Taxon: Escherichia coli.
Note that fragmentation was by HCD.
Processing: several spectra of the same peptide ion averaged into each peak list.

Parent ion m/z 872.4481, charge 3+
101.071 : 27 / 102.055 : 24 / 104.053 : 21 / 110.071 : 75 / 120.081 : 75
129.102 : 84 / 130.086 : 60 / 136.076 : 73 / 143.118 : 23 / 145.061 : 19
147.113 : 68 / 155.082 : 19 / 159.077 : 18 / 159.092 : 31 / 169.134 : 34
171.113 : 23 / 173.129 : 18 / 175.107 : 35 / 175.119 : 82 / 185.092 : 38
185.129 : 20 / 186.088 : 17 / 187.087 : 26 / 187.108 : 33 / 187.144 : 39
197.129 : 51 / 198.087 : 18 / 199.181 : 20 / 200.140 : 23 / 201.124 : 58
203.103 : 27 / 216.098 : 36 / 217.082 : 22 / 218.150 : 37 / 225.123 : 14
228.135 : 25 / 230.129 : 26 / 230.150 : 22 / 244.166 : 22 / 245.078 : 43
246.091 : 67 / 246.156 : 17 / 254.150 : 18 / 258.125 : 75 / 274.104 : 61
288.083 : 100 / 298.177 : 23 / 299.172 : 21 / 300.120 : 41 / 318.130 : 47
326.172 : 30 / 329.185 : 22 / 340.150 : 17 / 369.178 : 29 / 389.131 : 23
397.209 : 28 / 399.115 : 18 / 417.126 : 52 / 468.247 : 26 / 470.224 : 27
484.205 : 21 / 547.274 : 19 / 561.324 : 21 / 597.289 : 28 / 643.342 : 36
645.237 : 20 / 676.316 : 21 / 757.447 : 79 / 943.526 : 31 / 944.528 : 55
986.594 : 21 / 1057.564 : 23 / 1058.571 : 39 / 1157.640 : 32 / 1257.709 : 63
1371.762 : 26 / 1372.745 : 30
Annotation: y1+ +K = 147.113, y2+ +A = 218.150, y5+ +TLE = 561.324, y7+ +PV = 757.447, y9+ +TK = 986.594, y12+ +N(+0.98)GV = 1257.709, b3+ +DGD = 288.083, b4+ +E = 417.126, b6+ +LD = 645.237, y1-H2O+ = 129.102, y1-NH3+ = 130.086, y2-H2O+ = 200.140, y2-NH3+ = 201.124, y3-H2O+ = 329.185, b4-H2O+ = 399.115, a2+ = 145.061, a4+ = 389.131, internal TGD = 274.104, internal PVT = 298.177, imm E = 102.055
Putative peptide: DGDELDITGDLTLN(+0.98)GVTKPVTLEAK
Reliability: probable
PTMs: deamidation on N14
Chemical formula: C112H187N27O44
Calculated monoisotopic mass: 2614.3225 Da
Explained intensity: 32%
Bond coverage: 9 of 24
Protein: Protein YceI (yceI, P0A8X2)
Protein positions: 115-139
Protein's organism: Escherichia coli